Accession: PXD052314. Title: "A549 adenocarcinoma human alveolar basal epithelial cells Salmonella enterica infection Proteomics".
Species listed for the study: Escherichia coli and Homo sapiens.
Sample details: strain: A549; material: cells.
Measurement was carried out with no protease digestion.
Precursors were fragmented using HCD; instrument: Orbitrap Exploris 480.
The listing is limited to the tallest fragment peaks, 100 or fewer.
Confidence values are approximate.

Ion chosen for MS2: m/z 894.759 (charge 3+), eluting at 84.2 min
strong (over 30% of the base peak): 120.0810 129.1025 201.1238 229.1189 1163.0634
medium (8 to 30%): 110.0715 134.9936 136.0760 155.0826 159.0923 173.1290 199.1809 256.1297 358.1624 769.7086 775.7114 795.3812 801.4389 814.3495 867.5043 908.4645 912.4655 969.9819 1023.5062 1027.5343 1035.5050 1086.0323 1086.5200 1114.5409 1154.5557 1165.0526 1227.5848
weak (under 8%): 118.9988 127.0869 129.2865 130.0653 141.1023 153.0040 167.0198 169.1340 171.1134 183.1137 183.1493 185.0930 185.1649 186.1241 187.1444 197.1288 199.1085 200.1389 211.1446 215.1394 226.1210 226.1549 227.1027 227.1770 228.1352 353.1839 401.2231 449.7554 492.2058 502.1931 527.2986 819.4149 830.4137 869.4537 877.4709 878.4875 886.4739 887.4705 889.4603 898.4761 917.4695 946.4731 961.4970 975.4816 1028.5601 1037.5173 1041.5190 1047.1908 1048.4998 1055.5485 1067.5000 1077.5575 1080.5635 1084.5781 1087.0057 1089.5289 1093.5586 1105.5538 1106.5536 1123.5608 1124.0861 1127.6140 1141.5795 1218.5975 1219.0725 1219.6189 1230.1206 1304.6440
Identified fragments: y4 492.21; y6 795.38; y7 908.46; y9 1093.56; y14^2 819.41; y16^2 912.47; y17^2 969.98; y18^2 1035.51; y19^2 1086.03; y20^2 1114.54; y21^2 1163.06; y21^3 775.71; y22^2 1227.58; b2 229.12; b3 358.16; y21-NH3^2 1154.56; y22-NH3^2 1219.07; a2 201.12; internal PG-CO 127.09; internal PG 155.08; internal EP-CO 199.11; internal EP 227.10; internal PGT 256.13; Imm-F 120.08
Call: DLEPGTMDSVRSGPFGQIFRPDNF [50%] / DLEPGTMDSVRSGPFGQLFRPDNF [50%]
I/L variants: identical fragment masses.
Measured neutral mass: 2681.255 Da